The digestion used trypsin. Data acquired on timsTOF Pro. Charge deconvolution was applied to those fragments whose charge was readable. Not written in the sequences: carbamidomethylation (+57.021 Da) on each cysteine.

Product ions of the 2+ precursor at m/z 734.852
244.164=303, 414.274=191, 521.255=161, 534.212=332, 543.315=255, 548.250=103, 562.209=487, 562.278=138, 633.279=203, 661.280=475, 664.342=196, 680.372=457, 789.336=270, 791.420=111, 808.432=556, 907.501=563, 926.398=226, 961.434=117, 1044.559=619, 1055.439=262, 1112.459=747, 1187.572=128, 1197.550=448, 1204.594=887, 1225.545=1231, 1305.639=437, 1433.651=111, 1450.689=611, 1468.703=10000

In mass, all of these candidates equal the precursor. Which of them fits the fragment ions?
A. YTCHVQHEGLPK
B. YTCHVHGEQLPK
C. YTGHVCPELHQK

Best fit: A
Matched fragment ions of the b and y series: 16 for A, 10 for B and 2 for C.

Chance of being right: 0.99
Annotation: 244.164: y2; 414.274: y4; 534.212: a4; 543.315: y5; 562.209: b4; 633.279: a5; 661.280: b5; 680.372: y6; 789.336: b6; 808.432: y7; 907.501: y8; 926.398: b7; 1044.559: y9; 1055.439: b8; 1112.459: b9; 1187.572: y10-NH3; 1197.550: a10; 1204.594: y10; 1225.545: b10; 1305.639: y11; 1468.703: parent